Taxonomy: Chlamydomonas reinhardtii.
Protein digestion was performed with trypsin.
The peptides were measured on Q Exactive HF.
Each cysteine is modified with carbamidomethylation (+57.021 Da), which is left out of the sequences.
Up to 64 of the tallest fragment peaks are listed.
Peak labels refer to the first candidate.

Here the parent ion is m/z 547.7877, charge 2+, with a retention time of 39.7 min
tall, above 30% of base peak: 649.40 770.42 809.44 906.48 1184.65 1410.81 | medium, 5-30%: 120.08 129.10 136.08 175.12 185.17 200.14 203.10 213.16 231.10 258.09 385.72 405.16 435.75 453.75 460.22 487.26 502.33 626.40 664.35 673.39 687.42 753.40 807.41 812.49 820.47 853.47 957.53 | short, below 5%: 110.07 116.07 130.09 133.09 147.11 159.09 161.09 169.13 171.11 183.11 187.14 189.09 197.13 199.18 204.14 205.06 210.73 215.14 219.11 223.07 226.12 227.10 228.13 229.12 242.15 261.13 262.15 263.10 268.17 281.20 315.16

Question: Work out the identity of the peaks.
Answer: 175.12 = y1 | 502.33 = y4 | 649.40 = y5 | 809.44 = y6 | 906.48 = y7 | 453.75 = y7^2 | 189.09 = b2 | 161.09 = a2 | 405.16 = internal PCF | 120.08 = imm. F

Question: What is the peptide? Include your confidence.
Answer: STPCFITLR
Match confidence: 99%

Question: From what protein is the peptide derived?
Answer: EF-Hand domain-containing thioredoxin (CHLREDRAFT_205510, A0ABF7PHG1), residues 268 to 276 (not unique: other genes encoding it, 1).

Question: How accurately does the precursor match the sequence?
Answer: The computed m/z is 547.7868; the error is therefore +1.7 ppm.

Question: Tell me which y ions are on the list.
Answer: y1, y4, y5, y6 and y7.